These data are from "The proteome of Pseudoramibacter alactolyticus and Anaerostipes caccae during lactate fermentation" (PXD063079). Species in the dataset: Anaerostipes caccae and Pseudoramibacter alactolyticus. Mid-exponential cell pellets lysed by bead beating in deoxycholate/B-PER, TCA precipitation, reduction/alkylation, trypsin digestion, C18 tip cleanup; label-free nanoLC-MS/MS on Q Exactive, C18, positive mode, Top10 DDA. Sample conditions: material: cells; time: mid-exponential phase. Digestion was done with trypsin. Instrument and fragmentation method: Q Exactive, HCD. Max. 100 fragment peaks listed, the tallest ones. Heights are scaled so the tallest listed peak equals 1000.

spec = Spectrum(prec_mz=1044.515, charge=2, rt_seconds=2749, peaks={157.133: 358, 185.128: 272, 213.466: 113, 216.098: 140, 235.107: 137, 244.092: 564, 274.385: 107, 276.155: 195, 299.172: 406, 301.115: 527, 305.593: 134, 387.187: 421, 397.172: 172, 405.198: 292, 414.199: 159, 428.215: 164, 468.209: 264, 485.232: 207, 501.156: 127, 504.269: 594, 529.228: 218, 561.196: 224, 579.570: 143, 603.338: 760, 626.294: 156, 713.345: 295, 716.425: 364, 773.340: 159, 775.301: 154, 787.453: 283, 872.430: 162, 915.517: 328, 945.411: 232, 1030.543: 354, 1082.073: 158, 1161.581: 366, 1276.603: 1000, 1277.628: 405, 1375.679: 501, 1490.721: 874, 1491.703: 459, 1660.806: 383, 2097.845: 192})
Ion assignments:
276.155  y2 +EK
405.198  y3 +E
504.269  y4 +V
603.338  y5 +V
716.425  y6 +I
787.453  y7 +A
915.517  y8 +Q
1030.543  y9 +D
1161.581  y10 +M
1276.603  y11 +D
1375.679  y12 +V
1490.721  y13 +D
1660.806  y15 +GL
185.128  b2 +AI
299.172  b3 +N
428.215  b4 +E
485.232  b5 +G
713.345  b7 +LD
387.187  y3-H2O
468.209  b5-NH3
157.133  a2
216.098  int(NE-CO)
244.092  int(NE)
301.115  int(NEG)
414.199  int(INEG)
Interpretation: AINEGLDVDMDQAIVVEEK 99%
Modified residues: none; Elemental formula: C88H146N22O34S; Calculated mass: 2087.0093 Da; Explained intensity: 74%; Cleavages seen: 16 of 18; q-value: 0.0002; Protein's organism: Anaerostipes caccae; Neutral mass: 2087.015 Da; Residues whose order the peaks leave open: A1-I2, E18-K19